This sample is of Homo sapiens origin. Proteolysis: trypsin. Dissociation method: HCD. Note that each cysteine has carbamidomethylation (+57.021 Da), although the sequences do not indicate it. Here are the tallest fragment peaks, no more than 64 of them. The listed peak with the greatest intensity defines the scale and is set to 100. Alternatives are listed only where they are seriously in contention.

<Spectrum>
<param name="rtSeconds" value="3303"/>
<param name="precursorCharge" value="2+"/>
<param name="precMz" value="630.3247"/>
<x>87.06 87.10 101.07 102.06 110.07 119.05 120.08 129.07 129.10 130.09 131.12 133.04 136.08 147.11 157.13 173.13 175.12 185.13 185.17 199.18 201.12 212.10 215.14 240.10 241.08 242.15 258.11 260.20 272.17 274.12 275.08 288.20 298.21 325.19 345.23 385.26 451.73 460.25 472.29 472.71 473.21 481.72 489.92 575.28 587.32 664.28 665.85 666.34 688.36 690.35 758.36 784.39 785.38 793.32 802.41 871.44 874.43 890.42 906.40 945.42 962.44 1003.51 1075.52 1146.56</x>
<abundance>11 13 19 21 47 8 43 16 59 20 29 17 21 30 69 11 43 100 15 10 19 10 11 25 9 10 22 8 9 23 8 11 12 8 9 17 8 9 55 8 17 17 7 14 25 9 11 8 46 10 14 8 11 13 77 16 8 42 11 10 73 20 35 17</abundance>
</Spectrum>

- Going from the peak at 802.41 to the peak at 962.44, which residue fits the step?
  A gap of 160.03 fits cysteine (C) with carbamidomethylation, residue mass 160.03.

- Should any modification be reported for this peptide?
  Modifications to report: none.

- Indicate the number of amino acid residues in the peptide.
  Residues: 11.

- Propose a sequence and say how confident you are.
  IALCNTDSPLR (99%)

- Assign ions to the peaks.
  175.12: y1 | 288.20: y2 | 385.26: y3 | 472.29: y4 | 587.32: y5 | 688.36: y6 | 802.41: y7 | 962.44: y8 | 481.72: y8++ | 1075.52: y9 | 1146.56: y10 | 185.13: b2 | 298.21: b3 | 784.39: y7-H2O | 785.38: y7-NH3 | 945.42: y8-NH3 | 472.71: y8-H2O++ | 473.21: y8-NH3++ | 157.13: a2 | 274.12: LC internal | 275.08: CN internal | 87.06: immonium N | 133.04: immonium C(cam)

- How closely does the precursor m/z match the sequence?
  Calc. m/z 630.3243, error +0.7 ppm.

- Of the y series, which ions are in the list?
  y1, y2, y3, y4, y5, y6, y7, y8, y9 and y10.

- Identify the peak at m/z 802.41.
  m/z 802.41 represents y7, namely the last 7 residues (NTDSPLR), charge 1+.